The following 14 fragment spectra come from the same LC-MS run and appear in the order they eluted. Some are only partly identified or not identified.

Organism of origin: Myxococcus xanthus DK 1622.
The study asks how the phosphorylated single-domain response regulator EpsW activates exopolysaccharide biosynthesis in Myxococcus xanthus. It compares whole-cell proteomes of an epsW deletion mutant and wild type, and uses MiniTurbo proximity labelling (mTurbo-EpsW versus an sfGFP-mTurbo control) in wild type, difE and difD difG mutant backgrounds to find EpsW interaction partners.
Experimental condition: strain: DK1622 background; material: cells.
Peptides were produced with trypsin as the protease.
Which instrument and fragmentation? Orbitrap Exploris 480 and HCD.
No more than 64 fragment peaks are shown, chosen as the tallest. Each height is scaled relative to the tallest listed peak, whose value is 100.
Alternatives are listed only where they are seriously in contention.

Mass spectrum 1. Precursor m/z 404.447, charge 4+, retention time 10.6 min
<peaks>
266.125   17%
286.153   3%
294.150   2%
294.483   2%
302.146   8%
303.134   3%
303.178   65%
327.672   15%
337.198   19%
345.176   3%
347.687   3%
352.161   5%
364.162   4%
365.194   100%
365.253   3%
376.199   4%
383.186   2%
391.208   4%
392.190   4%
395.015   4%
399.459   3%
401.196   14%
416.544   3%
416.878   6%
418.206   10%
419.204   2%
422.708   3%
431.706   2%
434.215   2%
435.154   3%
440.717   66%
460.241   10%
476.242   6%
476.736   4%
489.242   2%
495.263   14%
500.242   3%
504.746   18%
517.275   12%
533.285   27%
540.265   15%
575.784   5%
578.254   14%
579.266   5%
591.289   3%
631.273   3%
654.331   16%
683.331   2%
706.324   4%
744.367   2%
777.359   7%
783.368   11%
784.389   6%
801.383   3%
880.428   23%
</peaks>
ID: C[Carbamidomethyl]HHPVIGPEQPESK
Estimated probability: 90%
PTMs: carbamidomethylation on C1; Formula: C69H107N21O22S; Explained intensity: 30%
Peaks accounted for:
  345.176 y3-H2O
  392.190 b7-H2O^2
  401.196 b7^2
  418.206 b11^3
  435.154 b3
  440.717 b8-H2O^2
  460.241 y4
  533.285 y10-H2O^2
  631.273 b5
  744.367 b6
  783.368 b7-H2O
  801.383 b7
  880.428 b8-H2O

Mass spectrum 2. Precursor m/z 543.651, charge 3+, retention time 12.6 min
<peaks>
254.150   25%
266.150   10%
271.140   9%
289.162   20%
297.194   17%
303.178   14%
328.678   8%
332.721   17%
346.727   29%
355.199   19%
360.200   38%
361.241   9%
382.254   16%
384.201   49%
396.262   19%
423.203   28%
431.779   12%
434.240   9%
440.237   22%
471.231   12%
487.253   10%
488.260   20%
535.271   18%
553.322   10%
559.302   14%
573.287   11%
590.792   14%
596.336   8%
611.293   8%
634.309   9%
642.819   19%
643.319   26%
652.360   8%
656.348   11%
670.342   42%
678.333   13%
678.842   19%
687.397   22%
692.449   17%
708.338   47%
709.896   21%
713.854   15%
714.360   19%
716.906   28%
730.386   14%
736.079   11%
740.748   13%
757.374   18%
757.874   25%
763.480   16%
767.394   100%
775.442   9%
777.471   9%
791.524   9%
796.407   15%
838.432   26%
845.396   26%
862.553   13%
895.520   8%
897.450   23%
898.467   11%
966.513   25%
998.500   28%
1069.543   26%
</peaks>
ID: KKAPAPVVAPPPAEEK
Estimated probability: 90%
PTMs: none; Formula: C75H125N19O21; Explained intensity: 29%
Peaks accounted for:
  266.150 int(PAP)
  297.194 b6^2
  346.727 b7^2
  384.201 y7^2
  396.262 b8^2
  431.779 b9^2
  573.287 y5
  670.342 y6
  692.449 b7
  767.394 y7
  791.524 b8
  838.432 y8
  862.553 b9
Another precursor seems to contribute: LSAASQATTNELHQR (3+, m/z 542.94): y2 303.178, y3 440.237, y4 553.322, y6 796.407, y7 897.450, y8 998.500, y9 1069.543

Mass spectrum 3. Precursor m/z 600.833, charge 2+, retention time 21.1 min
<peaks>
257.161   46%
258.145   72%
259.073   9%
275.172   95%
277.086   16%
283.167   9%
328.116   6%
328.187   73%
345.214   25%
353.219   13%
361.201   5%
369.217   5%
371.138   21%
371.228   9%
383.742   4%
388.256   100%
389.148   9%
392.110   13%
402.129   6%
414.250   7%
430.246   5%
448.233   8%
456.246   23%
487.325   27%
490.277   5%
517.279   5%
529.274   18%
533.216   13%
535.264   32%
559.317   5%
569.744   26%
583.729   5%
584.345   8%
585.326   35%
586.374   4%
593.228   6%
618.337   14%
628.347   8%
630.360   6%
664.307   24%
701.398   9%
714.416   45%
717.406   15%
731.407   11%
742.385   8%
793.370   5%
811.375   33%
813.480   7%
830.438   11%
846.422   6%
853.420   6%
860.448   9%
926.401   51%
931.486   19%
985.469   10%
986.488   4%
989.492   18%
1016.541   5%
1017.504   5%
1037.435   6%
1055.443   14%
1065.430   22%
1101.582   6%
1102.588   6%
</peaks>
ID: VGLTEDQALVR
Estimated probability: 90%
PTMs: none; Formula: C51H89N15O18; Explained intensity: 11%
Peaks accounted for:
  257.161 y2-NH3
  353.219 b4-H2O
  371.228 b4
  586.374 y5
  701.398 y6
  830.438 y7
  931.486 y8
  1101.582 y10
  1102.588 y10 M+1
Another precursor seems to contribute: M[Oxidation]EDFESSWR (2+, m/z 601.74): b2 277.086, y2 361.201, b3 392.110, y3 448.233, y4 535.264, y5 664.307, y6 811.375, y7 926.401, y8 1055.443

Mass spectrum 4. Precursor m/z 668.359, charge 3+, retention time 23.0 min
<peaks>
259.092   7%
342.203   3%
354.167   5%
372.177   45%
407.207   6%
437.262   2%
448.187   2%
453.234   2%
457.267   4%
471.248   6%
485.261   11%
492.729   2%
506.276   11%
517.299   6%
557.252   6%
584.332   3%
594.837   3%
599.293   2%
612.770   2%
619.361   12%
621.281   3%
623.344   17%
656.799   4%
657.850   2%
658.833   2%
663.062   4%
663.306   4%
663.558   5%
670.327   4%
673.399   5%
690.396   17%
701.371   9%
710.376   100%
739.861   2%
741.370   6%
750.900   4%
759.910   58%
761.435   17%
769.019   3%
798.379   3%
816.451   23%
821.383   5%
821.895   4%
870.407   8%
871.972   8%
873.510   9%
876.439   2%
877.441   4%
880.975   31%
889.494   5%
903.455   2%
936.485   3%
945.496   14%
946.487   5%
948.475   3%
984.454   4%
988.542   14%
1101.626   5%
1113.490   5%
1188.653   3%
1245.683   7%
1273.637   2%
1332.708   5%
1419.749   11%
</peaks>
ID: IEELVSSGSIDSIRPTATK
Estimated probability: 99%
PTMs: none; Formula: C85H147N23O32; Explained intensity: 71%
Peaks accounted for:
  259.092 int(EE)
  342.203 int(ELV)
  354.167 b3-H2O
  372.177 b3
  437.262 y8^2
  457.267 a4
  471.248 int(EELV)
  485.261 b4
  517.299 y5
  584.332 b5
  594.837 y11^2
  623.344 y12^2
  657.850 y13-H2O^2
  673.399 y6
  701.371 y14-H2O^2
  710.376 y14^2
  750.900 y15-H2O^2
  759.910 y15^2
  816.451 y16^2
  871.972 y17-H2O^2
  873.510 y8
  880.975 y17^2
  936.485 y18-H2O^2
  945.496 y18^2
  988.542 y9
  1101.626 y10
  1188.653 y11
  1245.683 y12
  1332.708 y13
  1419.749 y14
Another precursor seems to contribute: SGVAHFAAENEQAAIVMTR (3+, m/z 668.00): y3 407.207, y4 506.276, b6 599.293, y5 619.361, b7 670.327, y6 690.396, b8 741.370, y7 761.435, b9 870.407, y8 889.494, b10 984.454, b11 1113.490

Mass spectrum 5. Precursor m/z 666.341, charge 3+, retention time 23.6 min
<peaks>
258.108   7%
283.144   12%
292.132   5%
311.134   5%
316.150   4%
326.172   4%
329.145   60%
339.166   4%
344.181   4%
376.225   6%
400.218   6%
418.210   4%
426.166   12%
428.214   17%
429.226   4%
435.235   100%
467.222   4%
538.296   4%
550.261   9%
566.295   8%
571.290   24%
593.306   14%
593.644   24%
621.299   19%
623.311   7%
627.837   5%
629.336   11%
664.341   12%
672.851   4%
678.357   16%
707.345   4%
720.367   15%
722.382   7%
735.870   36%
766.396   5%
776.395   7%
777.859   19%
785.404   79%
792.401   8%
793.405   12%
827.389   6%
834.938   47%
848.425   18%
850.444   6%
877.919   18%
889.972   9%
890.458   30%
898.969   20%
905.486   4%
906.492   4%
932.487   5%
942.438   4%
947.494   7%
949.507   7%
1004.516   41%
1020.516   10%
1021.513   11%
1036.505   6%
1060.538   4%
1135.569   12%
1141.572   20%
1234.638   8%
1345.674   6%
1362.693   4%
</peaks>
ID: AEQVVDTLHGVQVADPYR
Estimated probability: 99%
PTMs: none; Formula: C87H137N25O29; Explained intensity: 66%
Peaks accounted for:
  258.108 int(EQ)
  311.134 b3-H2O
  316.150 int(VDT)
  329.145 b3
  400.218 a4
  418.210 y3-NH3
  428.214 b4
  435.235 y3
  467.222 int(DTLH)
  550.261 y4
  566.295 b11-H2O^2
  571.290 y10^2
  621.299 y5
  627.837 y11^2
  678.357 y12^2
  720.367 y6
  735.870 y13^2
  776.395 y14-H2O^2
  785.404 y14^2
  834.938 y15^2
  848.425 y7
  890.458 y16-NH3^2
  898.969 y16^2
  947.494 y8
  1004.516 y9
  1141.572 y10

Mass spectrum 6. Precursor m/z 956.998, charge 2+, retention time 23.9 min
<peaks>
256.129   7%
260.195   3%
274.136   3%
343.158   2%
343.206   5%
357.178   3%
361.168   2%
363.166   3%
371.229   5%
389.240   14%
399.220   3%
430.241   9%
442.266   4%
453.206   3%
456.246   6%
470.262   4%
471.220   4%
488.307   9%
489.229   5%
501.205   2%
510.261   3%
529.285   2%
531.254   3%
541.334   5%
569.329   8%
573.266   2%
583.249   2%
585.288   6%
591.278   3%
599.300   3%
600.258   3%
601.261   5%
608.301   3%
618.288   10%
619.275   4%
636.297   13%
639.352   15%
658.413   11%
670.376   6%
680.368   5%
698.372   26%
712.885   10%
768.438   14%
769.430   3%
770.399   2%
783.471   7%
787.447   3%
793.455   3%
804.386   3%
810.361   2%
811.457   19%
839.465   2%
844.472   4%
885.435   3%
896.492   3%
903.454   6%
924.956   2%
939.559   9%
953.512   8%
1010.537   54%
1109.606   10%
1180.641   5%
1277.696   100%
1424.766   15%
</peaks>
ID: SSVSQFPAVGGGAPAAVSPAR
Estimated probability: 99%
PTMs: none; Formula: C83H133N25O27; Explained intensity: 61%
Peaks accounted for:
  256.129 b3-H2O
  274.136 b3
  343.158 b4-H2O
  343.206 y3
  361.168 b4
  363.166 int(SQF)
  430.241 y4
  471.220 b5-H2O
  489.229 b5
  608.301 a6
  618.288 b6-H2O
  619.275 b6-NH3
  636.297 b6
  639.352 y15^2
  712.885 y16^2
  768.438 y8
  804.386 b8
  839.465 y9
  885.435 b9-H2O
  896.492 y10
  903.454 b9
  953.512 y11
  1010.537 y12
  1109.606 y13
  1180.641 y14
  1277.696 y15
  1424.766 y16

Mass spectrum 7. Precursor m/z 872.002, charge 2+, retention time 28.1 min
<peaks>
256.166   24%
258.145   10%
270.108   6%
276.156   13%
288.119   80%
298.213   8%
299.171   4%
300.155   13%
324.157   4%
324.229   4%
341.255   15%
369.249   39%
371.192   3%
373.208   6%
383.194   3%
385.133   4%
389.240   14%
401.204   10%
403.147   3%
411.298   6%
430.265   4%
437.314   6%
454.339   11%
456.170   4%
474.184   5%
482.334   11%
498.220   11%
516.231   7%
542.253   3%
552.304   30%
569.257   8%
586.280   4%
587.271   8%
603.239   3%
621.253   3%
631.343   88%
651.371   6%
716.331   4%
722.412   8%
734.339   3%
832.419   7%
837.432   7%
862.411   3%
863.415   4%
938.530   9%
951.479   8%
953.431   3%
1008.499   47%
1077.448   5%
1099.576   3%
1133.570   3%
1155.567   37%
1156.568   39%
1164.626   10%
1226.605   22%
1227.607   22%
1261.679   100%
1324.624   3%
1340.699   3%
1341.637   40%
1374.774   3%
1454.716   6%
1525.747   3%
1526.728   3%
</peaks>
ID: LAALLPPEPAPTAAPVSK
Estimated probability: 90%
PTMs: none; Formula: C81H135N19O23; Explained intensity: 37%
Peaks accounted for:
  256.166 b3
  298.213 int(ALL)
  324.157 int(PPE)
  324.229 int(LLP)
  341.255 a4
  369.249 b4
  430.265 y4
  454.339 a5
  482.334 b5
  631.343 y13^2
  938.530 y10
  1164.626 y12
  1261.679 y13
  1374.774 y14
Another precursor seems to contribute: SEALNAFGNDAVYIEK (2+, m/z 870.92): y2 276.156, b3 288.119, y3 389.240, b4 401.204, y4 552.304, b6 586.280, y5 651.371, y6 722.412, y7 837.432, y8 951.479, y9 1008.499, y10 1155.567, y11 1226.605

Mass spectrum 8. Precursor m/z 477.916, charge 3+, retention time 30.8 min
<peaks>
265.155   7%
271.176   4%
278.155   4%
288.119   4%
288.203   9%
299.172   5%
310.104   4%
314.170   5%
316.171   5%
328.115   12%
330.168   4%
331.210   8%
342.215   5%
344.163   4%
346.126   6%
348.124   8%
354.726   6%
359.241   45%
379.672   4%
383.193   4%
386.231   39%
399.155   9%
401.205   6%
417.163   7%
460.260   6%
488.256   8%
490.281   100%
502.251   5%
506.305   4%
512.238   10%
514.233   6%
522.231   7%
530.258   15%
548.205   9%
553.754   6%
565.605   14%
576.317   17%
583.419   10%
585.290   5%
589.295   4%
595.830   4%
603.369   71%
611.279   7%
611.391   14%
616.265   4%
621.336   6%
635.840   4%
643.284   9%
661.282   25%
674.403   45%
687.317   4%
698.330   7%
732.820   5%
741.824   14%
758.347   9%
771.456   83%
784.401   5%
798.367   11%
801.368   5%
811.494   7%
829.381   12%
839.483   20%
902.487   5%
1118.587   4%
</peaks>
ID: IAESEMPALMAIR
Estimated probability: 99%
PTMs: none; Formula: C61H106N16O19S2; Explained intensity: 65%
Peaks accounted for:
  271.176 y2-NH3
  288.119 int(AES)
  288.203 y2
  314.170 b3
  316.171 int(ALM)
  328.115 int(ESE-H2O)
  342.215 y3-NH3
  346.126 int(ESE)
  348.124 int(SEM)
  359.241 y3
  383.193 b4-H2O
  386.231 y7^2
  401.205 b4
  417.163 int(AESE)
  490.281 y4
  512.238 b5-H2O
  603.369 y5
  643.284 b6-H2O
  661.282 b6
  674.403 y6
  758.347 b7
  771.456 y7
  829.381 b8
  902.487 y8
  1118.587 y10

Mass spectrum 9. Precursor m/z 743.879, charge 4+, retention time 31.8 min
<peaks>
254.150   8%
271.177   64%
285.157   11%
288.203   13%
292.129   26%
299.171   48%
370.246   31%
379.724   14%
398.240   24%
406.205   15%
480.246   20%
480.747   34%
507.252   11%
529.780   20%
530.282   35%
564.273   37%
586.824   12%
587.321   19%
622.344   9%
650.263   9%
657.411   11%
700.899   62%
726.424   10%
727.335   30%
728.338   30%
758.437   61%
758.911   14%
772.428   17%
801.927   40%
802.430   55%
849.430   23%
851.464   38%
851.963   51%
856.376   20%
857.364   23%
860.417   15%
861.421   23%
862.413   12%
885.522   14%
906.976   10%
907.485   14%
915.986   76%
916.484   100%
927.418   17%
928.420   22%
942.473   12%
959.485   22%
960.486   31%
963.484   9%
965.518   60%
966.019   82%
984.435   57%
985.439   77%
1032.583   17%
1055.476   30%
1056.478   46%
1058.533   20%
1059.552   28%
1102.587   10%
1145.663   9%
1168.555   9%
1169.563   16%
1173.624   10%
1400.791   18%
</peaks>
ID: VLVDPM[Oxidation]VVDASGHTTIDWYVPTLDGKK
Estimated probability: 60%
Peaks accounted for:
  379.724 y7^2
  758.437 y7
  849.430 y23^3
  851.464 b8-H2O
  906.976 y16-H2O^2
  907.485 y16-H2O^2 M+1
  915.986 y16^2
  916.484 y16^2 M+1
  959.485 y17^2
Another precursor seems to contribute: YQAEGTPLVVLAGAEYGTGSSR (3+, m/z 742.71): b2 292.129, y4 406.205, y5 507.252, y6 564.273, y7 727.335, y8 856.376, b8 860.417, y9 927.418, y10 984.435, y11 1055.476, y12 1168.555

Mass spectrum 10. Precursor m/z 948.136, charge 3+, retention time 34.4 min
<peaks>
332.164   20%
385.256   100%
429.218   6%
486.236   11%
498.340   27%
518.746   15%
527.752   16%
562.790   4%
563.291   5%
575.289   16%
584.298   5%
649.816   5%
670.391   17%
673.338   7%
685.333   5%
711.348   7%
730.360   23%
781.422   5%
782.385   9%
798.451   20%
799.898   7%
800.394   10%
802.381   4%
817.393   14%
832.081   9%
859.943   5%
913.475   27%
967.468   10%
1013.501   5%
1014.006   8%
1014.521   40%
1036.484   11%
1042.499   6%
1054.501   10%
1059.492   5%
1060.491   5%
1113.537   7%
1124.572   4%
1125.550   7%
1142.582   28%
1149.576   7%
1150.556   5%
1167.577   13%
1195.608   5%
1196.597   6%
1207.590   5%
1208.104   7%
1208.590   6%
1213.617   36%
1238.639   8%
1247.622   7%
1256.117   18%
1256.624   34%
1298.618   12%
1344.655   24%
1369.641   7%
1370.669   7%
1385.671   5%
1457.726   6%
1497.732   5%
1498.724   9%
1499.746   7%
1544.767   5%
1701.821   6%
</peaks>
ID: SMLPPGFSPQAGQSLMAQTDQGDIPLR
Estimated probability: 99%
PTMs: none; Formula: C122H196N34O40S2; Explained intensity: 69%
Peaks accounted for:
  332.164 b3
  385.256 y3
  429.218 b4
  486.236 int(PPGFS)
  498.340 y4
  562.790 y10-H2O^2
  563.291 y10-H2O^2 M+1
  670.391 y6
  730.360 b7
  781.422 y7-NH3
  798.451 y7
  817.393 b8
  913.475 y8
  1013.501 y19^2
  1014.006 y19^2 M+1
  1014.521 y9
  1042.499 b10
  1113.537 b11
  1124.572 y10-H2O
  1125.550 y10-NH3
  1142.582 y10
  1150.556 y22-NH3^2
  1195.608 y11-H2O
  1196.597 y11-NH3
  1207.590 y23^2
  1213.617 y11
  1256.117 y24^2
  1256.624 y24^2 M+1
  1298.618 b13
  1344.655 y12
  1457.726 y13
  1498.724 b15
  1544.767 y14

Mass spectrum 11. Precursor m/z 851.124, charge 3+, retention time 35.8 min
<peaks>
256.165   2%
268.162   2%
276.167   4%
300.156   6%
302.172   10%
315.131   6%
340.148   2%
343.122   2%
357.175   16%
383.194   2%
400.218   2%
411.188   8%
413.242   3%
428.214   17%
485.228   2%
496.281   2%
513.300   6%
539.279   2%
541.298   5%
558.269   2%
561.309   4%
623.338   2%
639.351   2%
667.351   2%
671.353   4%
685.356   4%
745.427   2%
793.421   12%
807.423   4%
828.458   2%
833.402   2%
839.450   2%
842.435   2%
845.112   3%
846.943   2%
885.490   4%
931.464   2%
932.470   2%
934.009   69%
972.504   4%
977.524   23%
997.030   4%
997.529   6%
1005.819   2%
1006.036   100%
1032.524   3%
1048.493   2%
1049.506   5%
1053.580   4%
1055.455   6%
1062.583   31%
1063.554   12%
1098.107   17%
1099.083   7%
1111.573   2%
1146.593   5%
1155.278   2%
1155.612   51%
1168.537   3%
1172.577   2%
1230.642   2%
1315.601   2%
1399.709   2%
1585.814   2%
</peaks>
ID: LQDALGSPALPVLMLTPSADRETR
Estimated probability: 99%
PTMs: none; Formula: C110H187N31O36S; Explained intensity: 79%
Peaks accounted for:
  276.167 y2
  300.156 int(DAL)
  315.131 int(QDA)
  340.148 b3-NH3
  357.175 b3
  400.218 a4
  411.188 b4-NH3
  428.214 b4
  513.300 a5
  541.298 b5
  561.309 y4
  667.351 b7-H2O
  685.356 b7
  793.421 y14^2
  845.112 prec-H2O^3
  885.490 y16^2
  931.464 y8
  932.470 y8 M+1
  934.009 y17^2
  977.524 y18^2
  997.030 y19-H2O^2
  997.529 y19-NH3^2
  1006.036 y19^2
  1053.580 y20-H2O^2
  1062.583 y20^2
  1098.107 y21^2
  1146.593 y22-H2O^2
  1155.612 y22^2

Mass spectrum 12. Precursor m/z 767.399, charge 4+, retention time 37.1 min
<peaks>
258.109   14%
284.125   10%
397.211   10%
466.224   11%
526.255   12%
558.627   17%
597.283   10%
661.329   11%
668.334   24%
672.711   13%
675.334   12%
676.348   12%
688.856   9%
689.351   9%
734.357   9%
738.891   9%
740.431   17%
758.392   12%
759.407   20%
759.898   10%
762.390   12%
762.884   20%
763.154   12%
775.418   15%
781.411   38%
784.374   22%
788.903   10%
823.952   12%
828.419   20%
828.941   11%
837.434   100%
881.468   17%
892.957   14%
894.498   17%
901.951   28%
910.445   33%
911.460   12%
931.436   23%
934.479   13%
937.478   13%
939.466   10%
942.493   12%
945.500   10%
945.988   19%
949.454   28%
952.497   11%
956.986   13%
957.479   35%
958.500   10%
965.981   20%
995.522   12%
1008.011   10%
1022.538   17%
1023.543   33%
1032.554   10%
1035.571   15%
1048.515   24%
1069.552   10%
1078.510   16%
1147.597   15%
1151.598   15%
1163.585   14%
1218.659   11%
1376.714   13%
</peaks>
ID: IEPGEIEAALLQEPSISAAVVGAVGDHHEK
Estimated probability: 90%
PTMs: none; Formula: C134H216N36O46; Explained intensity: 51%
Peaks accounted for:
  258.109 int(QE)
  284.125 int(EPG)
  397.211 b4
  466.224 y9-H2O^2
  526.255 b5
  558.627 y17^3
  688.856 y14^2
  762.884 prec-H2O^4
  763.154 prec-NH3^4
  788.903 y16^2
  828.419 y17-H2O^2
  828.941 y17-NH3^2
  837.434 y17^2
  892.957 y18-H2O^2
  901.951 y18^2
  910.445 b9
  931.436 y9-H2O
  949.454 y9
  956.986 y19-H2O^2
  957.479 y19-NH3^2
  965.981 y19^2
  1022.538 y20^2
  1023.543 b10
  1048.515 y10
  1147.597 y11
  1376.714 y14

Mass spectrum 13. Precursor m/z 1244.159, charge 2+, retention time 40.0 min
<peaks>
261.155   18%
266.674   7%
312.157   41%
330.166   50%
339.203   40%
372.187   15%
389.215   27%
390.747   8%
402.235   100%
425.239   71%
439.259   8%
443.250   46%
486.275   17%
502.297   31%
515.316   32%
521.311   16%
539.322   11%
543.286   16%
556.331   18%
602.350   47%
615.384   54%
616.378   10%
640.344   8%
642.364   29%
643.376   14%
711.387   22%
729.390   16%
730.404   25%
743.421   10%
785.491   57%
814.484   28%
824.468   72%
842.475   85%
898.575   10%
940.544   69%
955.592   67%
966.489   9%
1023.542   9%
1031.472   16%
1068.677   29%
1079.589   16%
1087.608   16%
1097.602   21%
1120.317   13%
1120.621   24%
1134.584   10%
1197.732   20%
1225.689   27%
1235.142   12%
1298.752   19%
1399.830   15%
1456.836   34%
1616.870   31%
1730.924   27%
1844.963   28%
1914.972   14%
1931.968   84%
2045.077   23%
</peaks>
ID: DLTIISNNC[Carbamidomethyl]GTTELGLGILLQNK
Estimated probability: 99%
PTMs: carbamidomethylation on C9; Formula: C106H183N29O37S; Explained intensity: 53%
Peaks accounted for:
  261.155 y2
  312.157 b3-H2O
  330.166 b3
  372.187 y3-NH3
  389.215 y3
  425.239 b4-H2O
  443.250 b4
  502.297 y4
  556.331 b5
  615.384 y5
  643.376 b6
  785.491 y7
  898.575 y8
  955.592 y9
  966.489 y18^2
  1031.472 b9
  1068.677 y10
  1079.589 y20^2
  1197.732 y11
  1235.142 prec-H2O^2
  1298.752 y12
  1399.830 y13
  1456.836 y14
  1616.870 y15
  1730.924 y16
  1844.963 y17
  1914.972 y18-NH3
  1931.968 y18
  2045.077 y19

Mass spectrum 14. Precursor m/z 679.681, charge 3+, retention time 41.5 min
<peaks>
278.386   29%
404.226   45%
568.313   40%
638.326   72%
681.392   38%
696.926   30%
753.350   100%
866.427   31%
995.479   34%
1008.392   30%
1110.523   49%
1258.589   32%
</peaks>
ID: QAAPSIIVFDELDSFASAR
Estimated probability: 90%
PTMs: none; Formula: C91H141N23O30; Explained intensity: 77%
Peaks accounted for:
  404.226 y4
  568.313 b6
  638.326 y6
  681.392 b7
  753.350 y7
  866.427 y8
  995.479 y9
  1110.523 y10